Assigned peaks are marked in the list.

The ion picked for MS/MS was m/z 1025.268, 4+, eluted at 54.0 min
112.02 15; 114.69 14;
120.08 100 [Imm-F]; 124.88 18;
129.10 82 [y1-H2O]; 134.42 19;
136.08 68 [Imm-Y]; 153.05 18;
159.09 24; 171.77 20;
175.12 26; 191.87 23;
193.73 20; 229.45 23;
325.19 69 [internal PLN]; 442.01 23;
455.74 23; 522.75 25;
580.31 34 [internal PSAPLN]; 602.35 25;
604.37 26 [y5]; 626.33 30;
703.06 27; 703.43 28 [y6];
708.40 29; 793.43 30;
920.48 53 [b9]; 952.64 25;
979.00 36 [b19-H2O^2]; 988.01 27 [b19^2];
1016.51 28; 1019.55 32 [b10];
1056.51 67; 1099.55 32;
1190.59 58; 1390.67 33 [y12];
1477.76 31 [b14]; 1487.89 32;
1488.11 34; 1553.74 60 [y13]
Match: GAEELAHLVVDTIEKNPSAPLNFVYDENDDVVTKVEK - 0.60; or anything else - 0.40

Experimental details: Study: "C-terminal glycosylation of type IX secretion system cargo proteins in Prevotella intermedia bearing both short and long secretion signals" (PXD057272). The sample was sourced from Prevotella intermedia ATCC 25611 = DSM 20706. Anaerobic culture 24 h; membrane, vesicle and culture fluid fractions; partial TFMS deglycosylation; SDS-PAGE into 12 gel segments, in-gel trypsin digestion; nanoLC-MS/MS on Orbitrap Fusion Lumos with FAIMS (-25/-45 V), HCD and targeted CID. Proteins were proteolysed with trypsin. Data were collected on Orbitrap Fusion Lumos.